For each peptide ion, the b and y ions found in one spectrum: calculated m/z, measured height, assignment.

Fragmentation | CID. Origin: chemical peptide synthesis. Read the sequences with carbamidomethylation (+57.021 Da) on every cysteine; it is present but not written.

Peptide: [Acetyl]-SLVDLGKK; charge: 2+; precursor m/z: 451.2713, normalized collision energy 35
147.113:0.05 [y(1)]
243.134:0.21 [b(2)]
275.208:0.02 [y(2)]
330.208:0.11 [y(6)^2]
332.229:0.12 [y(3)]
342.202:0.18 [b(3)]
386.750:0.80 [y(7)^2]
445.313:0.37 [y(4)]
457.229:0.08 [b(4)]
560.340:1.00 [y(5)]
570.313:0.04 [b(5)]
627.335:0.04 [b(6)]
659.409:0.75 [y(6)]
772.493:0.08 [y(7)]

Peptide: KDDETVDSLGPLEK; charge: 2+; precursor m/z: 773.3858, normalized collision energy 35
244.129:0.06 [b(2)]
276.155:0.06 [y(2)]
359.156:0.15 [b(3)]
389.239:0.03 [y(3)]
445.691:0.01 [b(8)^2]
486.292:0.24 [y(4)]
488.199:0.09 [b(4)]
530.743:0.02 [b(10)^2]
543.314:0.56 [y(5)]
579.270:0.03 [b(11)^2]
589.246:0.06 [b(5)]
594.311:0.01 [y(11)^2]
635.812:0.01 [b(12)^2]
656.398:0.17 [y(6)]
688.315:0.25 [b(6)]
700.333:0.02 [b(13)^2]
709.338:0.03 [y(13)^2]
743.430:1.00 [y(7)]
803.342:0.56 [b(7)]
858.457:0.65 [y(8)]
890.374:0.06 [b(8)]
957.525:0.36 [y(9)]
1003.458:0.27 [b(9)]
1058.573:0.44 [y(10)]
1060.479:0.21 [b(10)]
1157.532:0.01 [b(11)]
1187.615:0.24 [y(11)]
1270.616:0.13 [b(12)]
1302.642:0.22 [y(12)]
1399.659:0.19 [b(13)]
1417.669:0.41 [y(13)]

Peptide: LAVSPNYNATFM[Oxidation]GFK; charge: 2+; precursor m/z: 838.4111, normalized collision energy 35
284.197:0.03 [b(3)]
351.203:0.03 [y(3)]
371.229:0.11 [b(4)]
498.238:0.04 [y(4)]
582.325:0.03 [b(6)]
645.307:0.08 [y(5)]
653.300:0.72 [y(11)^2]
696.816:1.00 [y(12)^2]
745.388:0.07 [b(7)]
746.354:0.45 [y(6)]
781.869:0.01 [y(14)^2]
817.391:0.11 [y(7)]
859.431:0.03 [b(8)]
930.468:0.04 [b(9)]
931.434:0.20 [y(8)]
1031.516:0.03 [b(10)]
1094.498:0.06 [y(9)]
1178.584:0.04 [b(11)]
1208.541:0.07 [y(10)]
1305.593:0.83 [y(11)]
1325.620:0.05 [b(12)]
1392.625:0.29 [y(12)]
1491.694:0.01 [y(13)]
1529.709:0.06 [b(14)]

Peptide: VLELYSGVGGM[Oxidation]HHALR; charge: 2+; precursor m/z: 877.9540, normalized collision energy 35
288.203:0.05 [y(2)]
342.202:0.12 [b(3)]
359.240:0.18 [y(3)]
447.722:0.01 [y(8)^2]
455.286:0.09 [b(4)]
496.299:0.36 [y(4)]
497.256:0.10 [y(9)^2]
525.767:0.03 [y(10)^2]
569.283:0.09 [y(11)^2]
618.350:0.11 [b(5)]
633.358:0.31 [y(5)]
650.814:0.22 [y(12)^2]
698.838:0.08 [b(13)^2]
705.382:0.04 [b(6)]
707.356:0.24 [y(13)^2]
734.356:0.03 [b(14)^2]
762.403:0.11 [b(7)]
771.878:0.33 [y(14)^2]
780.393:0.07 [y(6)]
790.898:0.02 [b(15)^2]
828.420:0.17 [y(15)^2]
837.415:1.00 [y(7)]
861.472:0.21 [b(8)]
894.436:0.77 [y(8)]
918.493:0.05 [b(9)]
975.515:0.03 [b(10)]
993.505:0.15 [y(9)]
1050.526:0.50 [y(10)]
1122.550:0.05 [b(11)]
1137.558:0.69 [y(11)]
1259.609:0.16 [b(12)]
1300.621:0.30 [y(12)]
1396.668:0.14 [b(13)]
1413.706:0.04 [y(13)]
1467.705:0.07 [b(14)]
1542.748:0.02 [y(14)]
1580.789:0.15 [b(15)]

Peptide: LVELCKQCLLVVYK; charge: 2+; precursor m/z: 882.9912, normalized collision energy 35
310.176:0.37 [y(2)]
342.202:0.17 [b(3)]
409.245:0.46 [y(3)]
455.286:0.10 [b(4)]
508.313:0.33 [y(4)]
516.254:0.08 [b(8)^2]
572.796:0.16 [b(9)^2]
575.836:0.09 [y(9)^2]
615.317:0.26 [b(5)]
621.397:0.19 [y(5)]
629.338:0.25 [b(10)^2]
655.852:0.15 [y(10)^2]
678.873:0.26 [b(11)^2]
712.394:0.84 [y(11)^2]
728.407:0.09 [b(12)^2]
734.481:0.12 [y(6)]
743.412:0.16 [b(6)]
776.915:1.00 [y(12)^2]
809.938:0.03 [b(13)^2]
826.449:0.18 [y(13)^2]
871.471:0.20 [b(7)]
894.512:0.30 [y(7)]
1022.570:0.71 [y(8)]
1031.501:0.12 [b(8)]
1144.585:0.29 [b(9)]
1150.665:0.59 [y(9)]
1257.669:0.38 [b(10)]
1310.696:0.65 [y(10)]
1356.738:0.69 [b(11)]
1423.780:0.16 [y(11)]
1455.806:0.71 [b(12)]
1552.823:0.10 [y(12)]
1618.870:0.09 [b(13)]

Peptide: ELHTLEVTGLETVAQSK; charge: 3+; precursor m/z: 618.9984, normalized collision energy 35
234.145:0.15 [y(2)]
317.182:0.01 [y(6)^2]
362.203:0.33 [y(3)]
381.703:0.07 [y(7)^2]
411.721:0.03 [b(7)^2]
433.241:1.00 [y(4)]
438.245:0.06 [y(8)^2]
462.245:0.06 [b(8)^2]
466.756:0.04 [y(9)^2]
490.756:0.12 [b(9)^2]
517.280:0.22 [y(10)^2]
532.309:0.44 [y(5)]
547.298:0.68 [b(10)^2]
566.814:0.04 [y(11)^2]
594.325:0.04 [b(5)]
611.819:0.26 [b(11)^2]
633.357:0.61 [y(6)]
662.343:0.54 [b(12)^2]
711.877:0.79 [b(13)^2]
723.367:0.06 [b(6)]
738.401:0.25 [y(14)^2]
747.396:0.67 [b(14)^2]
762.399:0.53 [y(7)]
806.931:0.03 [y(15)^2]
811.425:0.61 [b(15)^2]
822.436:0.19 [b(7)]
854.941:0.25 [b(16)^2]
863.473:0.03 [y(16)^2]
875.483:0.06 [y(8)]
923.483:0.11 [b(8)]
932.505:0.08 [y(9)]
980.505:0.18 [b(9)]
1033.552:0.01 [y(10)]
1093.589:0.07 [b(10)]

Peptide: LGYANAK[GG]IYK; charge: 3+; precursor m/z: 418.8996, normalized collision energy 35
147.113:0.05 [y(1)]
171.113:0.06 [b(2)]
310.176:0.23 [y(2)]
333.203:0.04 [y(4)^2]
334.176:0.04 [b(3)]
368.721:0.06 [y(5)^2]
405.213:0.03 [b(4)]
423.260:0.13 [y(3)]
425.743:0.03 [y(6)^2]
461.261:0.07 [y(7)^2]
473.261:0.02 [b(8)^2]
519.256:0.07 [b(5)]
542.793:0.32 [y(8)^2]
554.793:0.02 [b(9)^2]
571.304:1.00 [y(9)^2]
590.293:0.05 [b(6)]
665.398:0.06 [y(4)]
736.435:0.03 [y(5)]
832.431:0.04 [b(7)]
850.478:0.02 [y(6)]
921.515:0.01 [y(7)]
945.515:0.01 [b(8)]

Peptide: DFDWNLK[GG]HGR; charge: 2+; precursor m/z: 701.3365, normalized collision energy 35
232.140:0.12 [y(2)]
263.103:0.05 [b(2)]
362.714:0.01 [y(5)^2]
369.199:0.47 [y(3)]
378.130:0.12 [b(3)]
419.736:0.06 [y(6)^2]
512.775:0.97 [y(7)^2]
564.209:0.07 [b(4)]
570.289:0.49 [y(8)^2]
585.770:0.01 [b(8)^2]
611.337:0.61 [y(4)]
614.281:0.01 [b(9)^2]
643.823:1.00 [y(9)^2]
678.252:0.10 [b(5)]
724.421:0.34 [y(5)]
791.336:0.15 [b(6)]
838.464:0.46 [y(6)]
1024.544:0.10 [y(7)]
1033.474:0.08 [b(7)]
1139.570:0.07 [y(8)]
1170.533:0.13 [b(8)]
1227.554:0.03 [b(9)]

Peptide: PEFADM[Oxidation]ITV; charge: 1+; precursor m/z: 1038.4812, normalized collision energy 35
374.171:0.08 [b(3)]
445.208:0.11 [b(4)]
479.253:0.04 [y(4)]
560.235:0.48 [b(5)]
594.280:0.15 [y(5)]
665.317:0.02 [y(6)]
707.271:0.31 [b(6)]
812.386:0.12 [y(7)]
820.355:1.00 [b(7)]
921.402:0.50 [b(8)]
941.428:0.01 [y(8)]

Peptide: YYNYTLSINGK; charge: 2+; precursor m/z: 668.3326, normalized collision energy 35
204.134:0.02 [y(2)]
318.177:0.11 [y(3)]
327.134:0.22 [b(2)]
431.261:0.11 [y(4)]
441.177:0.22 [b(3)]
505.269:0.02 [y(9)^2]
518.293:0.48 [y(5)]
586.801:0.06 [y(10)^2]
604.240:0.20 [b(4)]
631.377:0.33 [y(6)]
705.288:0.09 [b(5)]
732.425:0.68 [y(7)]
818.372:0.15 [b(6)]
895.488:0.41 [y(8)]
905.404:0.04 [b(7)]
1009.531:1.00 [y(9)]
1018.488:0.02 [b(8)]
1132.531:0.03 [b(9)]
1172.595:0.05 [y(10)]
1189.552:0.01 [b(10)]

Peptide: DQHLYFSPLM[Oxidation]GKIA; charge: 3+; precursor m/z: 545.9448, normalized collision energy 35
203.139:0.04 [y(2)]
244.093:0.01 [b(2)]
268.149:0.02 [y(5)^2]
373.217:1.00 [y(7)^2]
381.152:0.02 [b(3)]
388.255:0.16 [y(4)]
402.687:0.02 [b(6)^2]
416.733:0.25 [y(8)^2]
446.203:0.24 [b(7)^2]
490.268:0.06 [y(9)^2]
494.730:0.28 [b(8)^2]
535.291:0.27 [y(5)]
551.272:0.12 [b(9)^2]
571.799:0.01 [y(10)^2]
624.790:0.11 [b(10)^2]
628.341:0.01 [y(11)^2]
648.375:0.10 [y(6)]
653.300:0.02 [b(11)^2]
657.299:0.07 [b(5)]
696.871:0.02 [y(12)^2]
717.348:0.36 [b(12)^2]
745.428:0.21 [y(7)]
773.890:0.42 [b(13)^2]
804.367:0.11 [b(6)]
832.460:0.04 [y(8)]
891.400:0.28 [b(7)]
1101.536:0.01 [b(9)]

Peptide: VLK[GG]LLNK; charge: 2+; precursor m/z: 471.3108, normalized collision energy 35
147.113:0.04 [y(1)]
213.160:0.21 [b(2)]
244.166:0.05 [y(4)^2]
261.156:0.25 [y(2)]
365.235:0.18 [y(5)^2]
374.240:0.15 [y(3)]
421.777:0.30 [y(6)^2]
455.298:0.26 [b(3)]
487.324:0.36 [y(4)]
568.382:0.11 [b(4)]
681.466:0.30 [b(5)]
729.462:1.00 [y(5)]
795.509:0.11 [b(6)]
842.546:0.07 [y(6)]